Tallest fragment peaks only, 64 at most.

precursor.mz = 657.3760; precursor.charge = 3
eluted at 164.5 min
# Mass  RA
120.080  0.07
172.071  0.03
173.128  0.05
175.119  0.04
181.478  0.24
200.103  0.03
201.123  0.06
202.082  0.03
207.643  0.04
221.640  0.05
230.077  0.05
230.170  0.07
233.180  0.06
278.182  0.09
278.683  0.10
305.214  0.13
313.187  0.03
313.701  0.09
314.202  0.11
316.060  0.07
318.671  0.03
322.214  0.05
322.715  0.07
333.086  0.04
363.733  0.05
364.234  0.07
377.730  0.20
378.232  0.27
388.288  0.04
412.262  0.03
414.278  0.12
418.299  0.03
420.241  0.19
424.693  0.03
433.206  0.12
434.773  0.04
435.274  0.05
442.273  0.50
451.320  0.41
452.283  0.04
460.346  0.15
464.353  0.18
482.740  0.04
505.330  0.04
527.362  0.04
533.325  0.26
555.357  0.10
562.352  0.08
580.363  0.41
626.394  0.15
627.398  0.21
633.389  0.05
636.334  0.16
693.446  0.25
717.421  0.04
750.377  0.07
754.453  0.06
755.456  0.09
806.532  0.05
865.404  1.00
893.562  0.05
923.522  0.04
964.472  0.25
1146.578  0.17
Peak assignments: y1+ = 451.320, y2+ = 580.363, y3+ = 693.446, y4+ = 806.532, y5+ = 893.562, b1+ = 420.241, b2+ = 533.325, b3+ = 636.334, b4+ = 750.377, b5+ = 865.404, b6+ = 964.472, y2-H2O+ = 562.352, b8-H2O+ = 1146.578, a2+ = 505.330, internal LS-CO = 173.128, internal LS = 201.123, internal ND-CO = 202.082, internal ND = 230.077, internal CND = 333.086, intact tag = 305.214
Best hit: [+304.2071]-DICNDVLSLLEK[+304.2071] [0.99]
Modified residues: a TMTpro tag on the N-terminus and a TMTpro tag on K12
Calculated monoisotopic mass: 1969.1051 Da
Bonds covered: 11 of 11
Measured neutral mass: 1969.106 Da

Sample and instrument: The study's record names Homo sapiens and Mus musculus. Experimental condition: run type: fraction series; material: hippocampus; tmt channels: wild type and Crbn knockout mice (4 each); fraction: 10. Protease for the digest: trypsin. The peptide ions were fragmented by HCD; the mass spectrometer was Orbitrap Eclipse.